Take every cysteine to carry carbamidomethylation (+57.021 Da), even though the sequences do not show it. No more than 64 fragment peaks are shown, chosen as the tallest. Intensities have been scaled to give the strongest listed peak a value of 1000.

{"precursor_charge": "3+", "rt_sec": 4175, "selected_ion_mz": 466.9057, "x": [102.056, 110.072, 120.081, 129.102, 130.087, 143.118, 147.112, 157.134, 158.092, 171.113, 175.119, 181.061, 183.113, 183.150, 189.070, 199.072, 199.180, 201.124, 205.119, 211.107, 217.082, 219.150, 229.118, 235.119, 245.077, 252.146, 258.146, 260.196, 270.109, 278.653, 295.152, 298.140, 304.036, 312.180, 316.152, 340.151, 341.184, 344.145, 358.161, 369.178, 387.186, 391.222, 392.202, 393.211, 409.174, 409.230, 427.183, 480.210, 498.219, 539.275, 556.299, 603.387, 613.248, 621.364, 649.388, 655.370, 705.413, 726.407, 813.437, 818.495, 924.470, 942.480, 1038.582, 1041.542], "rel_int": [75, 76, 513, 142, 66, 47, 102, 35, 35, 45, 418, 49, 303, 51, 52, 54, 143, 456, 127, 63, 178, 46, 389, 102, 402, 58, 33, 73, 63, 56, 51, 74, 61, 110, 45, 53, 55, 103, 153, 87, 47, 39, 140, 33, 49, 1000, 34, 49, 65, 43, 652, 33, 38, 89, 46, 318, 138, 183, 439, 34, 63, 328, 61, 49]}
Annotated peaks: 102.056: Imm-E; 110.072: Imm-H; 120.081: Imm-F; 143.118: internal AV-CO; 158.092: y1-NH3; 171.113: internal AV; 175.119: y1; 199.072: internal ES-H2O; 201.124: a2; 205.119: y3 2+; 211.107: b2-H2O; 217.082: internal ES; 229.118: b2; 235.119: internal PH; 245.077: internal DE; 258.146: internal SAV; 278.653: y4 2+; 295.152: y2-NH3; 298.140: internal VES-H2O; 312.180: y2; 316.152: internal VES; 340.151: b3-H2O; 344.145: internal DEV; 358.161: b3; 387.186: internal VESA; 391.222: y3-H2O; 392.202: y3-NH3; 409.230: y3; 539.275: y4-NH3; 556.299: y4; 655.370: y5; 726.407: y6; 813.437: y7; 924.470: y8-H2O; 942.480: y8; 1041.542: y9
Hits:
* LDEVESAVFPHR	99%
Modifications: none
Share of listed intensity explained: 77%
Backbone bonds with an ion: 10 of 11
Observed mass: 1397.695 Da
Residues the ladder does not order: L1-D2

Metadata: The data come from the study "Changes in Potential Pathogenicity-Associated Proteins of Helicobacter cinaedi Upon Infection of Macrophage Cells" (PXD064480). The biological source of the sample is Helicobacter cinaedi CCUG 18818 = ATCC BAA-847. Bacterial cells lysed in SDS/urea, reduced with DTT, alkylated with iodoacetamide, trypsin digested, StageTip desalted; nanoLC on 50 cm C18 column, Q Exactive HF-X DDA top-15 HCD; Mascot and X! Tandem search. Experimental condition: strain: ATCC BAA-847. The peptides result from digestion with trypsin.